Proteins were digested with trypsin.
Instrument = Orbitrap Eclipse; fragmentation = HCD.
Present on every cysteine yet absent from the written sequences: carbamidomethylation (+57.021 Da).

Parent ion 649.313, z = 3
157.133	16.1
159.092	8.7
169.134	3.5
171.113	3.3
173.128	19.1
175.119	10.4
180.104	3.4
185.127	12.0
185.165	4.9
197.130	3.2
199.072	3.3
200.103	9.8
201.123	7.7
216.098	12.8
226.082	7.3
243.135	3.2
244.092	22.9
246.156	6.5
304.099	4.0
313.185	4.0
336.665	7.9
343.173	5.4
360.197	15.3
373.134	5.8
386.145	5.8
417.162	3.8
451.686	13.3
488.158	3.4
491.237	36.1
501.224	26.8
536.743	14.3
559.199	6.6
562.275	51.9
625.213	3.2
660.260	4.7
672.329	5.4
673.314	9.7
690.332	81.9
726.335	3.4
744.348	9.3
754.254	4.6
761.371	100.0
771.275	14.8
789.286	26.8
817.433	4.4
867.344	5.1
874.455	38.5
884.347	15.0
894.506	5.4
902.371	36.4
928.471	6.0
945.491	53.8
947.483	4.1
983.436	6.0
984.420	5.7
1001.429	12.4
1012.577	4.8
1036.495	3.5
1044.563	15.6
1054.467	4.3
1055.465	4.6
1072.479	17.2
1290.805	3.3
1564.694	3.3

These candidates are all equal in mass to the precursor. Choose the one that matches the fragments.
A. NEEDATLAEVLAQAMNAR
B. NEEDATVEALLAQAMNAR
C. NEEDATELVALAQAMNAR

NEEDATELVALAQAMNAR, option C. Tally of matched b and y ions: 14 for A, 14 for B and 18 for C.

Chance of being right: 99%
Ion assignments: 761.371 = y7 | 690.332 = y6 | 945.491 = y9 | 562.275 = y5 | 874.455 = y8 | 902.371 = b8 | 491.237 = y4 | 789.286 = b7 | 244.092 = b2 | 1072.479 = b10 | 157.133 = int(AL-CO) | 1044.563 = y10 | 360.197 = y3 | 771.275 = b7-H2O | 216.098 = a2 | 1001.429 = b9 | 185.127 = int(AL) | 175.119 = y1 | 200.103 = int(AQ) | 673.314 = y6-NH3 | 744.348 = y7-NH3 | 226.082 = b2-H2O | 559.199 = b5 | 246.156 = y2 | 928.471 = y9-NH3 | 983.436 = b9-H2O | 373.134 = b3 | 984.420 = b9-NH3 | 343.173 = y3-NH3 | 1055.465 = b10-H2O 13C | 1054.467 = b10-H2O | 313.185 = int(LAQ) | 417.162 = int(EDAT) | 488.158 = b4 | 171.113 = int(VA) | 243.135 = int(EL)